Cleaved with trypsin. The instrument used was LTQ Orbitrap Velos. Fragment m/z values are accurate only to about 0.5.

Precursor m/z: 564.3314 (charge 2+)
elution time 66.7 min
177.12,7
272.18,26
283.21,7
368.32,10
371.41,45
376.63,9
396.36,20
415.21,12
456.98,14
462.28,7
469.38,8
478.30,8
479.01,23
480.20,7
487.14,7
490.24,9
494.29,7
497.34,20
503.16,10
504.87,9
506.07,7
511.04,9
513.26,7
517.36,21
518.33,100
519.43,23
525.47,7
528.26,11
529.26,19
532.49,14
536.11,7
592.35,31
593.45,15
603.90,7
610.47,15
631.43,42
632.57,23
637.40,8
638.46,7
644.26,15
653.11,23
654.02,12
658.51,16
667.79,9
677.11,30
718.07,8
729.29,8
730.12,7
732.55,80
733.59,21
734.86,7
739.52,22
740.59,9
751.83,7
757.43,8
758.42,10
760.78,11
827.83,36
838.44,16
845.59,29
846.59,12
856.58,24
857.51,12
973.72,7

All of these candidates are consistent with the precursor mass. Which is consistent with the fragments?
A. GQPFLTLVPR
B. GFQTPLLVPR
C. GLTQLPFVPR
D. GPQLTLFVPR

Candidate D, GPQLTLFVPR. Matched b and y ions: 8 for A, 7 for B, 9 for C and 15 for D.

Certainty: 99%
Identified fragments: y2 at 272.18, b3 at 283.21, a4 at 368.32, y3 at 371.41, b4 at 396.36, a5 at 469.38, b5 at 497.34, y4 at 518.33, y4 isotope at 519.43, y9²⁺ at 536.11, b6-H2O at 592.35, b6 at 610.47, y5 at 631.43, y5 isotope at 632.57, y6 at 732.55, y6 isotope at 733.59, b7-H2O at 739.52, b7-H2O isotope at 740.59, b7 at 757.43, y7 at 845.59, y7 isotope at 846.59, b8 at 856.58, b8 isotope at 857.51, y8 at 973.72